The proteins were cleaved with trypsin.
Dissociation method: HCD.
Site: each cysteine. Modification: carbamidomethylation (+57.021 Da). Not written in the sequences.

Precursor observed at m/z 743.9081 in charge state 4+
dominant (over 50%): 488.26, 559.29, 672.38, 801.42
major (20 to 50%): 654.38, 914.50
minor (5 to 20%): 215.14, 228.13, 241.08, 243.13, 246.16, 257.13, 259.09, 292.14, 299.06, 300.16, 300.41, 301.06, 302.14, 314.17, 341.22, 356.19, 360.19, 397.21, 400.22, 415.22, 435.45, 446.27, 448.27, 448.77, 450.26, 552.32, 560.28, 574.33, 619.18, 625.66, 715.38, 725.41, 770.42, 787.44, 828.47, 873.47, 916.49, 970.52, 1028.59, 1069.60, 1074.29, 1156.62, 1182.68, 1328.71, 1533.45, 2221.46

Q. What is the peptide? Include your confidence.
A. VGAGAPVYLAAVLWYLTAEILELAGNAAR
Confidence: very high, 99%
Competing matches: none found

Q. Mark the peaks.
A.
246.16 → y2
488.26 → y5
559.29 → y6
672.38 → y7
801.42 → y8
914.50 → y9
1156.62 → y11
1328.71 → y13
228.13 → b3
356.19 → b5
552.32 → b7
715.38 → b8
828.47 → b9
970.52 → b11
1069.60 → b12
1182.68 → b13
215.14 → int LT
243.13 → int EI
257.13 → int NAA
302.14 → int TAE
314.17 → int AEI
360.19 → int PVY

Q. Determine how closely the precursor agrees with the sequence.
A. Theoretical m/z 743.9116; mass error -4.6 ppm.

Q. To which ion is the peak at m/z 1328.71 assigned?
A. m/z 1328.71 is identified as y13, representing the last 13 residues (TAEILELAGNAAR), charge 1+.